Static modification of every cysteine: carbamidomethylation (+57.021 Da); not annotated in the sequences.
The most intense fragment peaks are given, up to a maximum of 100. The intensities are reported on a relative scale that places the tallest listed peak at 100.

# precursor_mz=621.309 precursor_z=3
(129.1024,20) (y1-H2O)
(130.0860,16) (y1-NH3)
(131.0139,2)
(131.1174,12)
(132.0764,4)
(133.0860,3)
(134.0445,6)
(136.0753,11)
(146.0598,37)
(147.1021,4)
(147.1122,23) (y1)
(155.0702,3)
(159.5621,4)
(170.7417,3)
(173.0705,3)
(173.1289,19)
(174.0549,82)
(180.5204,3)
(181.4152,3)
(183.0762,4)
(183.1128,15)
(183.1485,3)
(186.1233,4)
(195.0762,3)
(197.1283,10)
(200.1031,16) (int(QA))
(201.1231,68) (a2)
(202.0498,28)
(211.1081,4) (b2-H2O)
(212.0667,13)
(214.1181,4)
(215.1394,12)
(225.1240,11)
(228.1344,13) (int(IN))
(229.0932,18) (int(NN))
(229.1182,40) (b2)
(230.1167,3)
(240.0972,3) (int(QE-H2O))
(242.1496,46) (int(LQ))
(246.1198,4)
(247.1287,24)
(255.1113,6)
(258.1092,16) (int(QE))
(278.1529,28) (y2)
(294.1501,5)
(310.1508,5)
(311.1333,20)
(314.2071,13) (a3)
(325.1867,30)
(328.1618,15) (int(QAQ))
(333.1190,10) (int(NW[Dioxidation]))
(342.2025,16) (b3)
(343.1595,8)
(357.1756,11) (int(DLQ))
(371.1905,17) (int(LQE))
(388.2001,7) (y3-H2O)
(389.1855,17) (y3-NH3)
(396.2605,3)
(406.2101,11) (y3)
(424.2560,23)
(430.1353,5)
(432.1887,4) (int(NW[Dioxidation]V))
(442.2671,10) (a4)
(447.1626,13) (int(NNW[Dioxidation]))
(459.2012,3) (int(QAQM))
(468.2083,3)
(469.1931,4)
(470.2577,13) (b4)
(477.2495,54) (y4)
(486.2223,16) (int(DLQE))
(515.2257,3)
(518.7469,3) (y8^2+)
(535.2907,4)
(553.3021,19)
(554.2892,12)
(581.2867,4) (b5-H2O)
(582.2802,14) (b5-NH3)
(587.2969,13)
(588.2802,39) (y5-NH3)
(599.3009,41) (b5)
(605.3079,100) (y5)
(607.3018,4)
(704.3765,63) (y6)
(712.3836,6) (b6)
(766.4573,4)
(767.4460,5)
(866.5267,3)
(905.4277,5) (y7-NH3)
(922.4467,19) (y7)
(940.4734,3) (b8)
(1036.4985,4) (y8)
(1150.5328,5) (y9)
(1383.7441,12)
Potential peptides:
1. LDLQEINNW[Dioxidation]VQAQMK (confidence 0.90)
Modified residues: dioxidation on W9; Theoretical neutral mass: 1860.9040 Da; Explained intensity: 62%; Cleavages seen: 13 of 14; From protein: Pigment epithelium-derived factor (SERPINF1, P36955); Precursor neutral mass: 1860.905 Da; Order taken from the database: L1-D2

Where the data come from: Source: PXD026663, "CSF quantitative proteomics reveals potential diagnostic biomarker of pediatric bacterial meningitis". The origin of the sample is Homo sapiens. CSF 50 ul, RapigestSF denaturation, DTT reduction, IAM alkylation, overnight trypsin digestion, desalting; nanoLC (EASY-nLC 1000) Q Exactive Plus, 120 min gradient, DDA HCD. The sample: material: cerebrospinal fluid. Cleavage enzyme: trypsin. Fragment m/z values are singly charged equivalents where a charge could be assigned, and as recorded otherwise.